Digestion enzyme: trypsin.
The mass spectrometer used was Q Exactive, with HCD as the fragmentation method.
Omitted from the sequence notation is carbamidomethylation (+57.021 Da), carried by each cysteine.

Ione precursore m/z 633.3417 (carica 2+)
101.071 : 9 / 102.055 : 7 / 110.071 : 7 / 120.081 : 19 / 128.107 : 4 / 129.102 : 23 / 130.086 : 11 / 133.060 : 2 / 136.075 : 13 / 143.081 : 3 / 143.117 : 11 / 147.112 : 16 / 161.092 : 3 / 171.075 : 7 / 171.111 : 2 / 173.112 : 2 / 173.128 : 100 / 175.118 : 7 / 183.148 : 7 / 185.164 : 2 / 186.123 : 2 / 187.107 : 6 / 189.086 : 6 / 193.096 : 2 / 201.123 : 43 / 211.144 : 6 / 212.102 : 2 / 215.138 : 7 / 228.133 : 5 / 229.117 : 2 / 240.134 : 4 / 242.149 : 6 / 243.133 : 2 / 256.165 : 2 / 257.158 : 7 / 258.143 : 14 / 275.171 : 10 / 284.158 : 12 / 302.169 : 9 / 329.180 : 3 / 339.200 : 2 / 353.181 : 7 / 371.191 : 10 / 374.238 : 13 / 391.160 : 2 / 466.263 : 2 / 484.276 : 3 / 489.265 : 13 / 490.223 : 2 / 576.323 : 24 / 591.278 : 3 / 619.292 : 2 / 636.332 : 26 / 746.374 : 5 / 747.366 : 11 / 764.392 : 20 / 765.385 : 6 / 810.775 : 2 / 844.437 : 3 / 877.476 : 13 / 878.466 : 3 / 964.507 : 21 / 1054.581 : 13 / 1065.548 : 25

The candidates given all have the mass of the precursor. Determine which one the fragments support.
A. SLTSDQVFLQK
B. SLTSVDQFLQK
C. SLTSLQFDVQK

C, which is SLTSLQFDVQK. Matched b and y ions per candidate: 7 for A, 7 for B and 11 for C.

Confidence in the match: 99%
Matched peaks: 173.128 -> a2, 201.123 -> b2, 636.332 -> y5, 1065.548 -> y9, 129.102 -> y1-H2O, 964.507 -> y8, 764.392 -> y6, 120.081 -> immonium F, 147.112 -> y1, 258.143 -> y2-NH3, 374.238 -> y3, 489.265 -> y4, 877.476 -> y7, 284.158 -> b3-H2O, 747.366 -> y6-NH3, 130.086 -> y1-NH3, 371.191 -> b4-H2O, 275.171 -> y2, 302.169 -> b3, 101.071 -> immonium Q, 215.138 -> internal LT, 257.158 -> y2-H2O, 171.075 -> internal TS-H2O, 242.149 -> internal LQ, 189.086 -> internal TS, 746.374 -> y6-H2O, 228.133 -> internal VQ, 329.180 -> internal SLQ, 161.092 -> internal TS-CO, 484.276 -> b5-H2O, 391.160 -> internal QFD